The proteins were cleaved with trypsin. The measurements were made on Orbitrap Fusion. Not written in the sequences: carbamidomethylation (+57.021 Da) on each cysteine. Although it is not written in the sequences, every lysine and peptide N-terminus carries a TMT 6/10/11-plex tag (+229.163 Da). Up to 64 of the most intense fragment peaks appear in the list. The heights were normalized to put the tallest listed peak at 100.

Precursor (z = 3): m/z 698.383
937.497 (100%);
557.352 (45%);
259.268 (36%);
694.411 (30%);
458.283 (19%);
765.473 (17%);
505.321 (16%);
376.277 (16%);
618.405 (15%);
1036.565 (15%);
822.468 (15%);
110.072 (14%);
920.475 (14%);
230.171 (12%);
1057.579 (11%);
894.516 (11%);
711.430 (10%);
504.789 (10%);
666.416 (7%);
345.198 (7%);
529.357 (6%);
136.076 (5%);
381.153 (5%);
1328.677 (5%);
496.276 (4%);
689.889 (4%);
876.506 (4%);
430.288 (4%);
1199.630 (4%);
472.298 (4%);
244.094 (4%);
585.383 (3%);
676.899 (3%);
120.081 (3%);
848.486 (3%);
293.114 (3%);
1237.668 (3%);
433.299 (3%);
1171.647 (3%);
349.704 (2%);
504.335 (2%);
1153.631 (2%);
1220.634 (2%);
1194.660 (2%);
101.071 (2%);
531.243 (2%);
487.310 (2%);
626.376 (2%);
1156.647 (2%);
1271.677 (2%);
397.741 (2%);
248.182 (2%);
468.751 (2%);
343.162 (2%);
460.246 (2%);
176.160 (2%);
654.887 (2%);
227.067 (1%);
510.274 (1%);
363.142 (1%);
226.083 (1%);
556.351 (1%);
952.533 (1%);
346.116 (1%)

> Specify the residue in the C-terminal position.
Lysine [K].

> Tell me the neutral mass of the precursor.
2092.127 Da [(m/z − 1.00728) × 3].

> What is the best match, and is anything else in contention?
* DLVHQDVYEFLEK (confidence 99%)

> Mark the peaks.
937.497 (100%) [b6];
557.352 (45%) [b3];
259.268 (36%) [unassigned];
694.411 (30%) [b4];
458.283 (19%) [b2];
765.473 (17%) [y4];
505.321 (16%) [y2];
376.277 (16%) [y1];
618.405 (15%) [y3];
1036.565 (15%) [b7];
822.468 (15%) [b5];
110.072 (14%) [Imm-H];
920.475 (14%) [b6-NH3];
230.171 (12%) [cleaved tag];
1057.579 (11%) [y6];
894.516 (11%) [y5];
711.430 (10%) [unassigned];
504.789 (10%) [unassigned];
666.416 (7%) [a4];
345.198 (7%) [b1];
529.357 (6%) [a3];
136.076 (5%) [Imm-Y];
381.153 (5%) [internal-HQD];
1328.677 (5%) [b9];
496.276 (4%) [unassigned];
689.889 (4%) [unassigned];
876.506 (4%) [y5-H2O];
430.288 (4%) [a2];
1199.630 (4%) [b8];
472.298 (4%) [unassigned];
244.094 (4%) [internal-QD];
585.383 (3%) [unassigned];
676.899 (3%) [unassigned];
120.081 (3%) [Imm-F];
848.486 (3%) [unassigned];
293.114 (3%) [internal-YE];
1237.668 (3%) [unassigned];
433.299 (3%) [unassigned];
1171.647 (3%) [unassigned];
349.704 (2%) [unassigned];
504.335 (2%) [unassigned];
1153.631 (2%) [unassigned];
1220.634 (2%) [unassigned];
1194.660 (2%) [unassigned];
101.071 (2%) [Imm-Q];
531.243 (2%) [unassigned];
487.310 (2%) [y2-H2O];
626.376 (2%) [unassigned];
1156.647 (2%) [y7];
1271.677 (2%) [y8];
397.741 (2%) [unassigned];
248.182 (2%) [unassigned];
468.751 (2%) [unassigned];
343.162 (2%) [internal-QDV];
460.246 (2%) [b6-H2O^2+];
176.160 (2%) [unassigned];
654.887 (2%) [unassigned];
227.067 (1%) [unassigned];
510.274 (1%) [b7-NH3^2+];
363.142 (1%) [unassigned];
226.083 (1%) [unassigned];
556.351 (1%) [unassigned];
952.533 (1%) [unassigned];
346.116 (1%) [unassigned]

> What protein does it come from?
Carboxylesterase (est, O32232), residues 231 to 243.